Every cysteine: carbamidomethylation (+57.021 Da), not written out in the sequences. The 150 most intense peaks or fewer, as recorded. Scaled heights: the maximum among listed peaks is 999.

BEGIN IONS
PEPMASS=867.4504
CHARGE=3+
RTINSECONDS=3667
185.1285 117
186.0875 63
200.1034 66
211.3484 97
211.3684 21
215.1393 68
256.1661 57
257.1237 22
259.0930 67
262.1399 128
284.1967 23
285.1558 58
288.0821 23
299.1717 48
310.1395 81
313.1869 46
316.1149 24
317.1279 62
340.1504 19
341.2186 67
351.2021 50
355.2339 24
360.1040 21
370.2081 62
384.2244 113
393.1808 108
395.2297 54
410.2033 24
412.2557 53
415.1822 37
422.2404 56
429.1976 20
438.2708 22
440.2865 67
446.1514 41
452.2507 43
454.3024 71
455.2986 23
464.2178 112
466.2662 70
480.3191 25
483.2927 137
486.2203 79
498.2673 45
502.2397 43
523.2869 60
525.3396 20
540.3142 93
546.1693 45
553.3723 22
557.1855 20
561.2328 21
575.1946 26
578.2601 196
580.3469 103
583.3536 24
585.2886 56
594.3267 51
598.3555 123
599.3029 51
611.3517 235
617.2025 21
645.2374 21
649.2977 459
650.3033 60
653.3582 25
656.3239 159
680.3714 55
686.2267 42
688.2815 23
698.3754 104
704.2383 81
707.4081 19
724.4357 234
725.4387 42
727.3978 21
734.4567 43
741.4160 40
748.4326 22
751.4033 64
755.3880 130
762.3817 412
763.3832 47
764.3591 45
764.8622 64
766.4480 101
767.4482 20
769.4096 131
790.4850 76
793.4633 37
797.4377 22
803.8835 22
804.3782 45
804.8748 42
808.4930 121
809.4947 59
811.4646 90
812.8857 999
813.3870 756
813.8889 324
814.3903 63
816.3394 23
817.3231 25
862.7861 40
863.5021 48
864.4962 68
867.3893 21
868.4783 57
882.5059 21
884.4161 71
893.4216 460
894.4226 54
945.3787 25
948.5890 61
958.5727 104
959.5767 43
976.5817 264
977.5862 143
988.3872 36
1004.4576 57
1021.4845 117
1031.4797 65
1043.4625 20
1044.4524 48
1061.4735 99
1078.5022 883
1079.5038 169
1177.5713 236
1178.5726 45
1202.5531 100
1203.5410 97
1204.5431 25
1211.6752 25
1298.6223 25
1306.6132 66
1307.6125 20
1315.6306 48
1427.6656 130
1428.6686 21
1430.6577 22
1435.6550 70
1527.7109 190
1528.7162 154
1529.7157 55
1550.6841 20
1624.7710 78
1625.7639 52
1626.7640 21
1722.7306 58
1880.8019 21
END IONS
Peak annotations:
a(2)	215.14
int LGN	285.16
int PPD	310.14
y(3)	351.20
y(4)	422.24
b(6)-H2O	580.35
b(6)	598.36
y(14)^2	764.36
y(14)^2 M+1	764.86
b(8)-H2O	790.49
y(15)-H2O^2	803.88
y(15)-NH3^2	804.38
y(15)-NH3^2 M+1	804.87
b(8)	808.49
b(8) M+1	809.49
y(15)^2	812.89
y(15)^2 M+1	813.39
y(15)^2 M+2	813.89
y(15)^2 M+3	814.39
y(8)	884.42
a(10)	948.59
b(10)-H2O	958.57
b(10)-H2O M+1	959.58
b(10)	976.58
b(10) M+1	977.59
y(9)	1031.48
y(11)	1202.55
y(12)	1315.63
y(13)	1430.66
y(14)	1527.71
y(14) M+1	1528.72
y(14) M+2	1529.72
y(15)	1624.77
y(15) M+1	1625.76
y(15) M+2	1626.76
Top hit: ELGGKIPIPAPPDLGNFEGFEAGFK
How sure: good, 90%
Modifications: none | Calculated mass: 2599.3322 Da | Precursor mass error: -1.1 ppm | Share of listed intensity explained: 34% | From protein: Light-dependent protochlorophyllide reductase (por, Q59987) | Protein positions: 152-176 | Order taken from the database: E1-I6, P7-I8, P9-A10, G15-N16, E18-E21, G23-K25

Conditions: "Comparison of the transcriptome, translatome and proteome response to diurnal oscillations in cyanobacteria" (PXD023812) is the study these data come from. Source organism: Synechocystis sp. PCC 6803 substr. GT-I. Experimental condition: strain: PCC 6803 substrain GT-I; material: cells; medium: BG-11; setting: turbidostat photobioreactor, artificial day-night light regime, 7% CO2. The digestion used trypsin. Mass spectrometer: Q Exactive HF. Fragmentation method: HCD.